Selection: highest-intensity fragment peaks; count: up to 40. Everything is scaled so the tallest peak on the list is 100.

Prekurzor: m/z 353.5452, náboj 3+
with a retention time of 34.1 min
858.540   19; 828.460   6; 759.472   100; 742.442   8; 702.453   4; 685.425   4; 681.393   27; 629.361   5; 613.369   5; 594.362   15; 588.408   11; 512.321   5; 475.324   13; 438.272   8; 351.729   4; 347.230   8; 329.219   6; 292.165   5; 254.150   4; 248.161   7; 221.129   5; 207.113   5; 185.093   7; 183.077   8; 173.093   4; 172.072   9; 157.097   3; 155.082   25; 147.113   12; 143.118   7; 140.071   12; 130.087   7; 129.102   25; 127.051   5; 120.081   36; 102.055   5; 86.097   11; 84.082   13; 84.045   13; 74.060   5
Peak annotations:
y1 +K 147.113
y1(2+) 74.060
y2 +T 248.161
y3 +V 347.230
y4 +K 475.324
y5 +I 588.408
y6 +N 702.453
y6(2+) 351.729
y7 +G 759.472
y8 +V 858.540
y1-18 129.102
y1-17 130.087
y3-18 329.219
y6-17 685.425
y7-17 742.442
b2-18 183.077
a1 102.055
a2 173.093
internal VG 157.097
internal GN 172.072
immonium E-18 84.045
immonium K-17 84.082
immonium L/I 86.097
Best candidate: EAVGNIKVTK
Certainty: 0.99
Other contenders: nothing close
Elemental formula: C46H83N13O15
Error: +0.6 ppm
Explained intensity: 62%
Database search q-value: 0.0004
Protein match: ATP-dependent RNA helicase DDX18 (DDX18, Q9NVP1)
Residues: 76-85
Species: Homo sapiens
Probably mixed in: ETFSGVYKK/3 at m/z 353.52, with y3 438.272, y5 594.362, y6 681.393, y7 828.460

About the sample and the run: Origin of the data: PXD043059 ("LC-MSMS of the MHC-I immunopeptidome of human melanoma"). This sample is of Homo sapiens origin. Conditions of this sample: extract: MHC class I immunoprecipitated peptides. The spectra come from peptides that were not subjected to protease digestion. MS instrument: orbitrap.